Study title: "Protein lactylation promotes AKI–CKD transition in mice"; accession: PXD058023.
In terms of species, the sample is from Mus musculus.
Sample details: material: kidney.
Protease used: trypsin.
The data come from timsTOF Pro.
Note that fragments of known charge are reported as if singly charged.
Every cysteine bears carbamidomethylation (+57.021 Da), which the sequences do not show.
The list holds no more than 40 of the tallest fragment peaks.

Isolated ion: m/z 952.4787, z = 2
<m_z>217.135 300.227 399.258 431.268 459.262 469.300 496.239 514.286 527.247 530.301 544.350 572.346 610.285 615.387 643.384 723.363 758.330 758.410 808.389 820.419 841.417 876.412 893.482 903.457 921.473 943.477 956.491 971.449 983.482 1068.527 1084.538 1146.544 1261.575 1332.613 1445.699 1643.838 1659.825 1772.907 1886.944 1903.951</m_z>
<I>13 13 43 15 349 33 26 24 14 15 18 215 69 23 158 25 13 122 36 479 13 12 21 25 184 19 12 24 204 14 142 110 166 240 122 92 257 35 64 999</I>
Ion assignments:
496.239: y4
610.285: y5 +N
723.363: y6 +I
820.419: y7 +P
983.482: y8 +Y
1146.544: y9 +Y
1261.575: y10 +D
1332.613: y11 +A
1445.699: y12 +L
1659.825: y13 +K[+86.0368]
1772.907: y14 +I
459.262: b3 +MIK[+86.0368]
572.346: b4 +L
643.384: b5 +A
758.410: b6 +D
921.473: b7 +Y
1084.538: b8 +Y
903.457: b7-H2O
217.135: a2
431.268: a3
544.350: a4
615.387: a5
893.482: a7
943.477: p-H2O++
1903.951: p
399.258: K[+86.0368]LA internal
514.286: K[+86.0368]LAD internal
527.247: PINSD internal
Ranked matches: {"MIK[+86.0368]LADYYPINSDFK": "90%"}
Modified residues: hydroxyisobutyrylation on K3
Monoisotopic mass: 1902.9437 Da
Error: -0.5 ppm
Intensity explained: 92%
Protein match: Electrogenic sodium bicarbonate cotransporter 1 (Slc4a4, O88343)
Position in protein: 604-618
Protein's organism: Mus musculus
Measured neutral mass: 1902.943 Da
Order taken from the database: S12-K15